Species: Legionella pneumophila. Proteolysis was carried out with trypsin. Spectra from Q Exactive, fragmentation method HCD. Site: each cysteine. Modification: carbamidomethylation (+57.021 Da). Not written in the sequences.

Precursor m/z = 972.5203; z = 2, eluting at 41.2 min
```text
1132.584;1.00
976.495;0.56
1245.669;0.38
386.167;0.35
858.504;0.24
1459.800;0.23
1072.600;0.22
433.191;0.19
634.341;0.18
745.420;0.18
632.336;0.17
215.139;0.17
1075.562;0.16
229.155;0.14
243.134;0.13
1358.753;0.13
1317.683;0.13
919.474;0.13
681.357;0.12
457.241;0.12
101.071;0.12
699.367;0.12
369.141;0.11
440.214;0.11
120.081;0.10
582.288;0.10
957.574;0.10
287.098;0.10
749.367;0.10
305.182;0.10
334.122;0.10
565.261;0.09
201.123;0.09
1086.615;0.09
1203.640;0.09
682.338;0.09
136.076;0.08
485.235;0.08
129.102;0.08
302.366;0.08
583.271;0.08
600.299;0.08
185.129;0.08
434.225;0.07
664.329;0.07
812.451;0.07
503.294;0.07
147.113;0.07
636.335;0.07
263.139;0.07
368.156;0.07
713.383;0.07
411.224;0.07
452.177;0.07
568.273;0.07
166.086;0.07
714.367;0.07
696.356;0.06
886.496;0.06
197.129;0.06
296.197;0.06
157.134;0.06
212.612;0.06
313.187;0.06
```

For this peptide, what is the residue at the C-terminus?
Lysine, i.e. K.

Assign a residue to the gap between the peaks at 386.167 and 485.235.
That is a gap of 99.068, so it matches valine (V) (residue mass 99.068).

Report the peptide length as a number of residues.
20 amino acid residues.

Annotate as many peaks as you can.
y1 +K (147.113), y3 +SA (305.182), y4 +E (434.225), y6 +SL (634.341), y7 +D (749.367), y9 +GI (919.474), y10 +G (976.495), y11 +V (1075.562), y12 +G (1132.584), y13 +I (1245.669), y14 +L (1358.753), y15 +T (1459.800), b4 (386.167), b5 +V (485.235), b7 +TL (699.367), b8 +I (812.451), y2-NH3 (201.123), b4-H2O (368.156), b4-NH3 (369.141), b6-H2O (568.273), b7-H2O (681.357), b7-NH3 (682.338), a2 (129.102), a5 (457.241), int TL-H2O (197.129), int TL (215.139), int LE (243.134), int GND (287.098)

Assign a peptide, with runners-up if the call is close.
VGNDVTLIGVGGIDSLESAK
Conf.: almost certain